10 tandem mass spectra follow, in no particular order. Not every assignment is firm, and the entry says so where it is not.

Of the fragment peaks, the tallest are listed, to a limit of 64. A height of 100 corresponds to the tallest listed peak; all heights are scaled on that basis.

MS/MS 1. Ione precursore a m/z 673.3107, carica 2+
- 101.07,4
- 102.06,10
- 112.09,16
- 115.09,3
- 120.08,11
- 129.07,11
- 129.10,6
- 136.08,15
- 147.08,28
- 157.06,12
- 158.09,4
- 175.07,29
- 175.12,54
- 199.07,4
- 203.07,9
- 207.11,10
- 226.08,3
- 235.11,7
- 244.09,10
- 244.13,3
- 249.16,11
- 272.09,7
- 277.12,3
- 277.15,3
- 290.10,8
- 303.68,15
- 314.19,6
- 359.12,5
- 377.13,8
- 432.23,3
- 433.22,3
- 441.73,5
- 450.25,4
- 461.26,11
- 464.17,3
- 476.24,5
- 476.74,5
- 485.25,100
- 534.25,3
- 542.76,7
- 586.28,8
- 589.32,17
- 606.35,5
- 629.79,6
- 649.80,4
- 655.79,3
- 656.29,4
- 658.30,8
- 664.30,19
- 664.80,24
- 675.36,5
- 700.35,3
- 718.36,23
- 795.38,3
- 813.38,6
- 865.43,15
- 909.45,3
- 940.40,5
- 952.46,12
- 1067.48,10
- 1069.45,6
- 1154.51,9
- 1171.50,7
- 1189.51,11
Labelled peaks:
- 175.12: y1
- 606.35: y4
- 441.73: y6(2+)
- 485.25: y7(2+)
- 542.76: y8(2+)
- 586.28: y9(2+)
- 629.79: y10(2+)
- 175.07: b2
- 377.13: b4
- 464.17: b5
- 1171.50: b10
- 158.09: y1-NH3
- 314.19: y2-NH3
- 461.26: y3-NH3
- 589.32: y4-NH3
- 718.36: y5-NH3
- 865.43: y6-NH3
- 433.22: y6-NH3(2+)
- 952.46: y7-NH3
- 476.24: y7-H2O(2+)
- 1067.48: y8-NH3
- 534.25: y8-NH3(2+)
- 1154.51: y9-NH3
- 157.06: b2-H2O
- 244.09: b3-H2O
- 359.12: b4-H2O
- 147.08: a2
- 664.30: precursor-H2O(2+)
- 664.80: precursor-NH3(2+)
- 203.07: int(SD)
- 207.11: int(SF-CO)
- 235.11: int(SF)
- 272.09: int(SSD-H2O)
- 277.12: int(FE)
- 290.10: int(SSD)
- 101.07: immonium Q
- 102.06: immonium E
- 112.09: immonium R-NH3
- 120.08: immonium F
- 476.74: y7-H2O(2+) 13C
Rank 1: SSSDSFEQFRR
Est. probability: 99%
Alternatives: none close
Elemental formula: C56H84N18O21
Calculated mass: 1344.6058 Da
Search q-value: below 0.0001
Precursor neutral mass: 1344.607 Da

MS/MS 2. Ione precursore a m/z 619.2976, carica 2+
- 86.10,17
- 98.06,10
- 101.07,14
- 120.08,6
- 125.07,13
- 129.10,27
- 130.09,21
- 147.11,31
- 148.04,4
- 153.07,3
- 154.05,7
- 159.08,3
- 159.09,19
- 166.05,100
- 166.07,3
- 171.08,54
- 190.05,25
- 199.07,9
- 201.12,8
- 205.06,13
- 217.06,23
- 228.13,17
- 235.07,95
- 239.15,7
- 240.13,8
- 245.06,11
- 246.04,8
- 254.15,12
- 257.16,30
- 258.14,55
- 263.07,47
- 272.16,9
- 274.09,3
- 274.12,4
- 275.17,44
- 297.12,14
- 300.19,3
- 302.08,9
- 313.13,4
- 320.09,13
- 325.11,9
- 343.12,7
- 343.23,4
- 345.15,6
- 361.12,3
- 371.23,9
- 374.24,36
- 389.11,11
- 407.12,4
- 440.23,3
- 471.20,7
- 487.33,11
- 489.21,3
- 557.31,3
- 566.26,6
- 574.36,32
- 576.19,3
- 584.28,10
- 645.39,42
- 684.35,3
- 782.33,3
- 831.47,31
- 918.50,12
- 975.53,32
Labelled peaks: no assignments
Rank 1: not identified
Precursor neutral mass: 1236.581 Da

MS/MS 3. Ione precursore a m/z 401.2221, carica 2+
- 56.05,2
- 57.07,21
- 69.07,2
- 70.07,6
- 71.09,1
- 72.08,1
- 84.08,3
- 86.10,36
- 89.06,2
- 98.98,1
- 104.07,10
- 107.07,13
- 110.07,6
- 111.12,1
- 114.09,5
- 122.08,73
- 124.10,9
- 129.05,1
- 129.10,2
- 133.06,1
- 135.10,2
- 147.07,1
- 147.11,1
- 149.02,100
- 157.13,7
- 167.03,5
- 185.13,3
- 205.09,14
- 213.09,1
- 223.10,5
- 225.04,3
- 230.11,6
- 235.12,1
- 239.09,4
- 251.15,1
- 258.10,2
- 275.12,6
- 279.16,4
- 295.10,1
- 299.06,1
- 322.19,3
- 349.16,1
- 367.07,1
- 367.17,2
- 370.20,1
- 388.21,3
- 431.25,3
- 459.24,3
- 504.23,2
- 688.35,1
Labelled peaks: no assignments
Rank 1: no peptide assigned
Precursor neutral mass: 800.430 Da

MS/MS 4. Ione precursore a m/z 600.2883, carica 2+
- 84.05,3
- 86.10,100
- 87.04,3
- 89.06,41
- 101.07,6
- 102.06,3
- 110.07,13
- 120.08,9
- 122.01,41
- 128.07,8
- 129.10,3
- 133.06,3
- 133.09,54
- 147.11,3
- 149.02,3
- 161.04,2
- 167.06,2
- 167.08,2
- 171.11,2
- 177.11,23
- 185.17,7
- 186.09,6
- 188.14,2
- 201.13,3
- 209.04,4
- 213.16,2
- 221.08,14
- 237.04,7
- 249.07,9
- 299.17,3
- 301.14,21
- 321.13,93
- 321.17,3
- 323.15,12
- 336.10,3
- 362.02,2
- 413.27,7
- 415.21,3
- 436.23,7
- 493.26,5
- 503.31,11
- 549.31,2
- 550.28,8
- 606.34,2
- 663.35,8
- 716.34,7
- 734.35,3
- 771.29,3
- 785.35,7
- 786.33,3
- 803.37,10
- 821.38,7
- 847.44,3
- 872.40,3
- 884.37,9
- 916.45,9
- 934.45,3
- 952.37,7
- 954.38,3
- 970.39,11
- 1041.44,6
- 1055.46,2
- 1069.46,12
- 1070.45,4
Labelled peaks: no assignments
Rank 1: no peptide assigned
Precursor neutral mass: 1198.562 Da

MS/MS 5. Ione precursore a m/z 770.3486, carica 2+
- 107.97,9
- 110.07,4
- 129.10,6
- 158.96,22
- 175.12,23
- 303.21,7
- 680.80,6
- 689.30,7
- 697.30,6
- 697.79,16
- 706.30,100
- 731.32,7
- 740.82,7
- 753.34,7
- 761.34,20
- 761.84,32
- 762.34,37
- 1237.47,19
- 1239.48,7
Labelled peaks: no assignments
Rank 1: none found
Precursor neutral mass: 1538.683 Da

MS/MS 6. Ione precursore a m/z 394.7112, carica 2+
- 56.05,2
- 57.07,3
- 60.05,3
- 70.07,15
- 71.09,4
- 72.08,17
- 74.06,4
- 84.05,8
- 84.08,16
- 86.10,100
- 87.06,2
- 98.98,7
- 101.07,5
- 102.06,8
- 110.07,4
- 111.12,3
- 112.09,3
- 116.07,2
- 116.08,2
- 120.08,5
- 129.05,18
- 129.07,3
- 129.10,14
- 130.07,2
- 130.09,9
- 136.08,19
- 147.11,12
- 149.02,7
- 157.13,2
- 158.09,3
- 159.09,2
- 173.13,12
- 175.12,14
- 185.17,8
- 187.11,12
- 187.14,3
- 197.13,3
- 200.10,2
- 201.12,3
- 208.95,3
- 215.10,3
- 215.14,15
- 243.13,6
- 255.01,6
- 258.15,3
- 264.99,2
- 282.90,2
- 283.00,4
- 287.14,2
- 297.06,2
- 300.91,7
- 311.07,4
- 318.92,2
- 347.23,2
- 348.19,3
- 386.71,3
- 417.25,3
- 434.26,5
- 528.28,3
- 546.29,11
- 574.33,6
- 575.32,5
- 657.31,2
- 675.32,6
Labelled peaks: no assignments
Rank 1: no reliable match
Precursor neutral mass: 787.408 Da

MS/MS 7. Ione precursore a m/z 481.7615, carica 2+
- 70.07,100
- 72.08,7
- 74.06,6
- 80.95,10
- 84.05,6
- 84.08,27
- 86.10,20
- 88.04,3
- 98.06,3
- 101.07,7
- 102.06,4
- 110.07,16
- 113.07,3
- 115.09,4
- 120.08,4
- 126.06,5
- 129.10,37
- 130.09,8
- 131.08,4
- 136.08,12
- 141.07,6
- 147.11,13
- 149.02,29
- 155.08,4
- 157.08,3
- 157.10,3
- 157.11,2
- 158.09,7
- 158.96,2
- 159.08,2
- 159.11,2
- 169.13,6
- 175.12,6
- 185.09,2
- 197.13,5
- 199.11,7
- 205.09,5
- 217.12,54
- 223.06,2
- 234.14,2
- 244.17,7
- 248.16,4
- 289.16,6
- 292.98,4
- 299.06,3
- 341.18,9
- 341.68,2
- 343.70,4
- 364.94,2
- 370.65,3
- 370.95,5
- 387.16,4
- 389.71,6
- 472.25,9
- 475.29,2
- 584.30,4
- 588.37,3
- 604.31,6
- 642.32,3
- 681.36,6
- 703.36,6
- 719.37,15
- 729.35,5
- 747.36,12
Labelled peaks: no assignments
Rank 1: no peptide assigned
Precursor neutral mass: 961.508 Da

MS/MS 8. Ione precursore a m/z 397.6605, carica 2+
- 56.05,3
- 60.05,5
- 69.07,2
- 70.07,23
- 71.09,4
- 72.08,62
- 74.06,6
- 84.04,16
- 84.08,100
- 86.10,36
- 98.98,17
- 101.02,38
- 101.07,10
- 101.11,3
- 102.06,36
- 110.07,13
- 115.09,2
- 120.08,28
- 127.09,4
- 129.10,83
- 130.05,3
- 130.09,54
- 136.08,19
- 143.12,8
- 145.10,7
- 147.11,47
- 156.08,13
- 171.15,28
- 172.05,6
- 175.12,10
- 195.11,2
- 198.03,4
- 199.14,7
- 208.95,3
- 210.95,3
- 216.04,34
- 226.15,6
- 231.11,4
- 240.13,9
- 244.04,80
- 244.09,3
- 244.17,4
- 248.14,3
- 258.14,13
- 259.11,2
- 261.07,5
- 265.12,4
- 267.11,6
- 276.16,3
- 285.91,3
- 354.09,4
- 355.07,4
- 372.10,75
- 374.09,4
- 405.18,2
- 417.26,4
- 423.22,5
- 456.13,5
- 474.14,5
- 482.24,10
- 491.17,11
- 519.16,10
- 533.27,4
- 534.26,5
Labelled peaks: no assignments
Rank 1: no peptide assigned
Precursor neutral mass: 793.306 Da

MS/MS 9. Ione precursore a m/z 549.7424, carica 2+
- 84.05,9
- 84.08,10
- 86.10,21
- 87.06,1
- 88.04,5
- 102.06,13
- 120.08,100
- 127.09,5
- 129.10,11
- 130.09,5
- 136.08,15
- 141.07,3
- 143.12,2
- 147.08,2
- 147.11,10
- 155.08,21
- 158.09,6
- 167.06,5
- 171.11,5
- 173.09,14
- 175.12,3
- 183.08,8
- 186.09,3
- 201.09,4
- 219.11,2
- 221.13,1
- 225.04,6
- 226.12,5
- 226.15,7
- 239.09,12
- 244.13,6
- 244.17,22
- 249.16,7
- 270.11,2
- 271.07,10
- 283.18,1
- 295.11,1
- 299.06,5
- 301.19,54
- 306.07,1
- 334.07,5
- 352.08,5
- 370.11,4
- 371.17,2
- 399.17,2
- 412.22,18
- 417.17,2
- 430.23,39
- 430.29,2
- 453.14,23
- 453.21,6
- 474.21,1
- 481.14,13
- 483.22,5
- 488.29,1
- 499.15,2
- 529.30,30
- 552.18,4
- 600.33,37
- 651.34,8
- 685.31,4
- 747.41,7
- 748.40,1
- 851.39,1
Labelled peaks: no assignments
Rank 1: unknown
Precursor neutral mass: 1097.470 Da

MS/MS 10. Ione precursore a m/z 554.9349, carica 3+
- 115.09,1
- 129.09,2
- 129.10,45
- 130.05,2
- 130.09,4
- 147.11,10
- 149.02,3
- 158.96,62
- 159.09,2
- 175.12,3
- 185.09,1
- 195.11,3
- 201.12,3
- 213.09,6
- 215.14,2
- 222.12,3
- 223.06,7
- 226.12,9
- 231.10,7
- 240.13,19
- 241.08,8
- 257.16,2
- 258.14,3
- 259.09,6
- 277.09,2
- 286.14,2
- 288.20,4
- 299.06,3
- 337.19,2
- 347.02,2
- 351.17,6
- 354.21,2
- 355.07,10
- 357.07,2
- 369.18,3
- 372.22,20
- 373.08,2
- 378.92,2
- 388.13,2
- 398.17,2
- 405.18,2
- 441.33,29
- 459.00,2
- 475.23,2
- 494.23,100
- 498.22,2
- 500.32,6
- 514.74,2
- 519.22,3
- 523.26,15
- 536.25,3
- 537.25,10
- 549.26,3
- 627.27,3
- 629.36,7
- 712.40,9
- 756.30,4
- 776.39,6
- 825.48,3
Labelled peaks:
- 147.11: y1
- 372.22: y3
- 500.32: y4
- 629.36: y5
- 776.39: y6
- 258.14: b2
- 129.10: y1-H2O
- 130.09: y1-NH3
- 354.21: y3-H2O
- 712.40: y6-CH4SO
- 825.48: y7-CH4SO
- 240.13: b2-H2O
- 369.18: b3-H2O
- 185.09: b3-H2O(2+)
- 498.22: b4-H2O
- 627.27: b5-H2O
- 756.30: b6-H2O
Rank 1: EKEEEELM(+15.99)EKPQK
Est. probability: 98%
Alternatives: none close
Elemental formula: C69H115N17O28S
Calculated mass: 1661.7818 Da
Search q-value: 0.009
Precursor neutral mass: 1661.783 Da

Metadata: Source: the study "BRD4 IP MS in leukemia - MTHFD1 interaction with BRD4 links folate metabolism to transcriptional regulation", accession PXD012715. The sample comes from Homo sapiens. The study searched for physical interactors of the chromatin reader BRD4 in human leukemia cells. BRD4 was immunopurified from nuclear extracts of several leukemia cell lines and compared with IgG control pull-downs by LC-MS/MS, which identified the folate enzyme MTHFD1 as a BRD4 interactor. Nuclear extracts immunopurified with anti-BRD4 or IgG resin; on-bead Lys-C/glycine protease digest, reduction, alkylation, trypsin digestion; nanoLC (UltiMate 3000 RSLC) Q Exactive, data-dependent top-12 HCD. Experimental condition: material: nuclear extract of leukemia cells; extract: BRD4 immunopurification, on-bead digest. The proteins had been digested by trypsin. Acquisition details: instrument Q Exactive, fragmentation HCD.